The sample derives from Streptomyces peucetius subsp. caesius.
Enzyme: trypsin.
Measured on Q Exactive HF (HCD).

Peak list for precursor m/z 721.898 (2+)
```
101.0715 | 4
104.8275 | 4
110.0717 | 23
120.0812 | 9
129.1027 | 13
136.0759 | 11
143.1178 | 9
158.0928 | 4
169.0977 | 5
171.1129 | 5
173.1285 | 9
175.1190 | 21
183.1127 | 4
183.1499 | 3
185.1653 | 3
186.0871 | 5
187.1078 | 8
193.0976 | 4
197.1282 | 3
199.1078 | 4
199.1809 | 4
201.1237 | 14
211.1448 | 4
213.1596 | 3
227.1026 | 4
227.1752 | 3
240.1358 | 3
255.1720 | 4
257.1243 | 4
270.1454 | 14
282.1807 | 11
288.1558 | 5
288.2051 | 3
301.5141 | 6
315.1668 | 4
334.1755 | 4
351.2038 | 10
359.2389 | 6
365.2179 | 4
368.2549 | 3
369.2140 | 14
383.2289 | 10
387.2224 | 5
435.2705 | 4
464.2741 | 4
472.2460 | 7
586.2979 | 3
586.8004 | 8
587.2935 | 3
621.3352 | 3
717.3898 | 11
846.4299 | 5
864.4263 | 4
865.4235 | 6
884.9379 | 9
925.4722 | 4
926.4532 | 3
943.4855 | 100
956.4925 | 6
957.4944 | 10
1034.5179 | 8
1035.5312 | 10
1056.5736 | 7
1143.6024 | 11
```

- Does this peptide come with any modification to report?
  No modifications to list.

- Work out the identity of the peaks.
  y1 175.1190
y2 288.2051
y3 359.2389
y7 717.3898
y8 846.4299
y9 943.4855
y9(2+) 472.2460
y10 1056.5736
y11 1143.6024
b2 187.1078
b4 387.2224
y1-NH3 158.0928
y9-H2O 925.4722
y9-NH3 926.4532
b2-H2O 169.0977
b3-H2O 282.1807
b4-H2O 369.2140
internal-SL-CO 173.1285
internal-SL-H2O 183.1127
internal-LP-CO 183.1499
internal-PE-CO 199.1078
internal-SL 201.1237
internal-LP 211.1448
internal-PE 227.1026
internal-SLS-H2O 270.1454
internal-SLS 288.1558

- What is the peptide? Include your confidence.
  VSLSLPEGTAEAIR
Posterior probability: 99%

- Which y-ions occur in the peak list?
  y1, y2, y3, y7, y8, y9, y10 and y11.